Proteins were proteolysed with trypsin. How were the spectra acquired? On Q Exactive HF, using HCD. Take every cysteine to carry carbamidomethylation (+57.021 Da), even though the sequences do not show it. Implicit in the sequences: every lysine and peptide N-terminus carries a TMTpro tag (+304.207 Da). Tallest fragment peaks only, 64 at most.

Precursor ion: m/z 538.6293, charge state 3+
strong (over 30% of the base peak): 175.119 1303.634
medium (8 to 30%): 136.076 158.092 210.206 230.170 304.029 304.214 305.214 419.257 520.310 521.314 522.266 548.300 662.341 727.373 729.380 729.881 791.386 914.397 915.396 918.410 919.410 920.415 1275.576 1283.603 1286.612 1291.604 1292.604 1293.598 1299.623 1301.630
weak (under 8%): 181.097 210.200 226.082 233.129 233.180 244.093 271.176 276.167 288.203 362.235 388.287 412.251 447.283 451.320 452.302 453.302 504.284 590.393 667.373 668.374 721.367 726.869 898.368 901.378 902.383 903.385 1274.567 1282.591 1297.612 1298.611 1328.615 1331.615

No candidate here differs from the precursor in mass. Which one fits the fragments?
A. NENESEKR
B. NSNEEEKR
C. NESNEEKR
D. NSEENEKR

The peptide is NENESEKR (A). In terms of matched b and y ions, the counts are 7 for A, 3 for B, 4 for C and 3 for D.

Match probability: 99%
Fragment assignments: 175.119 -> y1, 305.214 -> cleaved tag, 419.257 -> b1, 548.300 -> b2, 158.092 -> y1-NH3, 304.214 -> y2^2, 662.341 -> b3, 520.310 -> a2, 791.386 -> b4, 412.251 -> y4^2, 590.393 -> y2-NH3